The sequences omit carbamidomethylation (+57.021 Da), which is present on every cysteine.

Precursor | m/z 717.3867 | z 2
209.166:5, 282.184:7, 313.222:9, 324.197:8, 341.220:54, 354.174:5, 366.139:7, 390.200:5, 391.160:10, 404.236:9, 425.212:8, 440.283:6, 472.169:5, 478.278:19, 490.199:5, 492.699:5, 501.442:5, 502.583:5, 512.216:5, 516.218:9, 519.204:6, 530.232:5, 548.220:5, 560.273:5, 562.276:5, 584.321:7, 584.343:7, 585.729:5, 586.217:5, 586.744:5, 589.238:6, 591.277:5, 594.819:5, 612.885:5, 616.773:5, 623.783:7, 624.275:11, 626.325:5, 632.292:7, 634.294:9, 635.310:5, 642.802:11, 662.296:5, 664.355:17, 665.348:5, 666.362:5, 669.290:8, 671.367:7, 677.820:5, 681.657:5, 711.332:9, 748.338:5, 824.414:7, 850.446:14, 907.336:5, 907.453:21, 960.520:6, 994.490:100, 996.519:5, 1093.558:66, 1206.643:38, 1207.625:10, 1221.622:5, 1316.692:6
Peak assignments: 478.278 [y4+] | 664.355 [y5+ +W] | 850.446 [y6+ +W] | 907.453 [y7+ +G] | 994.490 [y8+ +S] | 1093.558 [y9+ +V] | 1206.643 [y10+ +L] | 341.220 [b3+ +NLL] | 440.283 [b4+ +V] | 584.343 [b6+ +SG] | 404.236 [y3-NH3+] | 594.819 [y10-H2O++] | 324.197 [b3-NH3+] | 313.222 [a3+]
Likeliest peptide: NLLVSGWWGFVR
Estimated probability: 99%
Alternatives: none close
Modifications: none; Chemical formula: C70H100N18O15; Calculated mass: 1432.7616 Da; Mass error: -1.9 ppm; Matched intensity: 55%; Bond coverage: 7 of 11; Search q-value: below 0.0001; Protein: Delta(14)-sterol reductase LBR (LBR, Q14739); Residues: 533-544; Species: Homo sapiens

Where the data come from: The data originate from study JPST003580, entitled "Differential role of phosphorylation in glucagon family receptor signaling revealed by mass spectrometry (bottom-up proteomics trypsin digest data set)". Species: Homo sapiens. Sample details: strain: FreeStyle 293-F; material: cells; treatment: vehicle (DMSO); time: 10 min. Enzyme used for proteolysis: trypsin.